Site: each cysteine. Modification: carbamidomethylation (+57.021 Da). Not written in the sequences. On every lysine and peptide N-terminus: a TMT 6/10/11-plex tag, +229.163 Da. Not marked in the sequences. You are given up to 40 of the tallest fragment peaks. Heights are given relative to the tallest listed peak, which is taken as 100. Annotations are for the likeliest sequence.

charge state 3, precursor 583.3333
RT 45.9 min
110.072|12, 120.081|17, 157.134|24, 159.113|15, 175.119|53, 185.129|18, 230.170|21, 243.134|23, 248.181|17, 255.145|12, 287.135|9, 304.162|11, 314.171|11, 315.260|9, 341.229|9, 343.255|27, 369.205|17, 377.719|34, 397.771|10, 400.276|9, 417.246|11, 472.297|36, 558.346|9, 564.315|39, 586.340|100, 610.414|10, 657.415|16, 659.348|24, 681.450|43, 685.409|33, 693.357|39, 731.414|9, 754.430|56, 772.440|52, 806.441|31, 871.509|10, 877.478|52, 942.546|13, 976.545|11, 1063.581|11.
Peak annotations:
ion	m/z
y1 +R	175.12
y2 +E	304.16
y3 +L	417.25
y4 +F	564.32
y5 +E	693.36
y6 +L	806.44
y7 +A	877.48
y8 +V	976.55
y9 +S	1063.58
b1 +L	343.26
b2 +E	472.30
b3 +N	586.34
b4 +V	685.41
b5 +S	772.44
b6 +V	871.51
b7 +A	942.55
y2-17	287.14
b5-18	754.43
a1	315.26
a3	558.35
a4	657.42
internal AL-28	157.13
internal AL	185.13
internal LE	243.13
internal ALE	314.17
imm F	120.08
cleaved tag	230.17
Match: LENVSVALEFLER - secure, 99%
Modified residues: only the fixed ones | Chemical formula: C76[13C]4H131N18[15N]O24 | Share of listed intensity explained: 77% | Bond coverage: 12 of 12 | From protein: Filamin-C (FLNC, Q14315) | Protein positions: 97-109 | Organism: Homo sapiens | Order not shown by the fragments: none

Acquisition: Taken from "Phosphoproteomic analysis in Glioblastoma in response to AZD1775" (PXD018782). The sample analysed here came from Homo sapiens. Urea lysis, DTT/iodoacetamide, trypsin digestion, C18 desalting, TMT6/TMT10 (or TMT5) labelling; phosphotyrosine immunoprecipitation plus Fe-NTA spin column enrichment (supernatant kept); nanoLC on Agilent 1200 with Q Exactive/HF data-dependent acquisition. enzyme=trypsin. Fragmented by HCD.